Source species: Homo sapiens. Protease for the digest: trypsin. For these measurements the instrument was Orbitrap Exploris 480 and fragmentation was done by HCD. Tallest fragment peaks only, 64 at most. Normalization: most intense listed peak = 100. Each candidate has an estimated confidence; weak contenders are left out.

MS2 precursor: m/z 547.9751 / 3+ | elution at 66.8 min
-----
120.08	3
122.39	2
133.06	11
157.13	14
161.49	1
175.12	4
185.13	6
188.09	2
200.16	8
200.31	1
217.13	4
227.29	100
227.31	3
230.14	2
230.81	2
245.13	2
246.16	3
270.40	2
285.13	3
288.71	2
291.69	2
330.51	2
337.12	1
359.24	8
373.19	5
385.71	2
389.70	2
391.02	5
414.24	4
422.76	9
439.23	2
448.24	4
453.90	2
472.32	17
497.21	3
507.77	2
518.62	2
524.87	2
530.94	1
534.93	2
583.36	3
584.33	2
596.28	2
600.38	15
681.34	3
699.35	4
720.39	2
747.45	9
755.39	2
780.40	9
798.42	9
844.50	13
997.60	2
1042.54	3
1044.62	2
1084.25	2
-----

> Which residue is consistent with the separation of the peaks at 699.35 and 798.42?
The separation is 99.07, consistent with valine (V) at residue mass 99.07.

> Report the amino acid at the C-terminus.
R = arginine.

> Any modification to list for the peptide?
No, nothing to report.

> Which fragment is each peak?
y1 +R 175.12; y2 +A 246.16; y3 +L 359.24; y4 +L 472.32; y5 +Q 600.38; y6 +F 747.45; y7 +P 844.50; y7^2 422.76; y9 +TV 1044.62; b2 +AL 185.13; b6 699.35; b7 +V 798.42; b8^2 +P 448.24; b9 +F 1042.54; y5-NH3 583.36; y7-NH3^2 414.24; y12-H2O^2 720.39; b6-H2O 681.34; b7-H2O 780.40; b8-H2O^2 439.23; a2 157.13; int(PF-CO) 217.13; int(PF) 245.13; int(FH) 285.13; int(PFQ) 373.19; immonium F 120.08

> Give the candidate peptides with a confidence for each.
ALEFHTVPFQLLAR - 0.99